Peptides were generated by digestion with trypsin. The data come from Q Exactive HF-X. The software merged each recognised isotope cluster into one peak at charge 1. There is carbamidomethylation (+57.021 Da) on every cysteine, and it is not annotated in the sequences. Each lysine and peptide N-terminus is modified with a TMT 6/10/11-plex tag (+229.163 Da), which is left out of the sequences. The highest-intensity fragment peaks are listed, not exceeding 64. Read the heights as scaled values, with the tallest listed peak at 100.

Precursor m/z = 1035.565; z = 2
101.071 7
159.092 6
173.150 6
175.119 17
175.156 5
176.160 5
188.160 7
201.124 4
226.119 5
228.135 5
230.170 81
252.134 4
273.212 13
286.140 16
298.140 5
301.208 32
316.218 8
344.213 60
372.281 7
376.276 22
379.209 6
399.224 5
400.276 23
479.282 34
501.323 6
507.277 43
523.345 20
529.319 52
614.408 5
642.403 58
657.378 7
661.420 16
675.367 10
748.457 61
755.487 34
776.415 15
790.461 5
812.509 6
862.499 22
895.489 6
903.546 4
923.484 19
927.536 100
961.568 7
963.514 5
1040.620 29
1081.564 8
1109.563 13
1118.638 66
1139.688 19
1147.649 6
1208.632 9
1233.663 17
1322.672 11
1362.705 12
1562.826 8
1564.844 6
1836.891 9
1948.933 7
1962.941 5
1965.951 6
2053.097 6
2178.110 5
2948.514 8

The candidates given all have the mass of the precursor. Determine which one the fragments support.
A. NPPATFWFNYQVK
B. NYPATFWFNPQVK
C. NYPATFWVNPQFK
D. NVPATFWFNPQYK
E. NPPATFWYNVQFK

C
Matching b and y ions: 2 for A, 9 for B, 14 for C, 2 for D and 3 for E.

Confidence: very high, 99%
Fragment ions:
101.071 → Imm-Q
159.092 → Imm-W
230.170 → tag ion
316.218 → a1
344.213 → b1
376.276 → y1
479.282 → a2
507.277 → b2
523.345 → y2
675.367 → b4
748.457 → y4
776.415 → b5
862.499 → y5
895.489 → a6
923.484 → b6
961.568 → y6
1081.564 → a7
1109.563 → b7
1147.649 → y7
1208.632 → b8
1322.672 → b9